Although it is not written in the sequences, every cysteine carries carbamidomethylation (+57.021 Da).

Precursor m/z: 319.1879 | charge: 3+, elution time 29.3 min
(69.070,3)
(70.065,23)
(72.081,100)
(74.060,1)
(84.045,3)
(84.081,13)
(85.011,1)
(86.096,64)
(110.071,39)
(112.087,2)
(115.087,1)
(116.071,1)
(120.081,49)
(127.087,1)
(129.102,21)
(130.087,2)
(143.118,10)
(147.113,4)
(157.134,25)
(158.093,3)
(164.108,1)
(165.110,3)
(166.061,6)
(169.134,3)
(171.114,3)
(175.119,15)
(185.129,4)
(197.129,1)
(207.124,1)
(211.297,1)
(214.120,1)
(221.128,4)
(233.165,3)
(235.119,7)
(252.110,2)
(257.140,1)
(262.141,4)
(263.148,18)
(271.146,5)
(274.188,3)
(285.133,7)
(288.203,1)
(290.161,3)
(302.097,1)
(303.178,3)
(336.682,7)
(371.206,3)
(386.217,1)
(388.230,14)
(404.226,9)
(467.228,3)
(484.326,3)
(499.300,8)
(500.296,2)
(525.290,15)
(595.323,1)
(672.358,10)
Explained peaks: [(175.119, "y1 +R"), (274.188, "y2 +V"), (388.230, "y3 +N"), (525.290, "y4 +H"), (263.148, "y4++"), (672.358, "y5 +F"), (336.682, "y5++"), (171.114, "b2 +VA"), (158.093, "y1-NH3"), (371.206, "y3-NH3"), (143.118, "a2"), (157.134, "int(AI-CO)"), (185.129, "int(AI)"), (214.120, "int(NV)"), (252.110, "int(HN)"), (257.140, "int(FH-CO)"), (285.133, "int(FH)"), (72.081, "imm. V"), (86.096, "imm. L/I"), (110.071, "imm. H"), (112.087, "imm. R-NH3"), (120.081, "imm. F")]
Shortlist:
1. VAIFHNVR: 99%
Modifications: none
Elemental formula: C44H70N14O10
Mass error: +2.0 ppm
Share of listed intensity explained: 73%
Cleavages seen: 6 of 7
Protein: Lysophospholipase, putative (BN1205_033790, B9QG70)
Location: 57-64
Precursor neutral mass: 954.542 Da

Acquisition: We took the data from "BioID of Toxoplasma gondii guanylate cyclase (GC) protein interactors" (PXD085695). Species sampled: Toxoplasma gondii RH. Proteolysis was carried out with trypsin. The mass spectrometer was Q Exactive.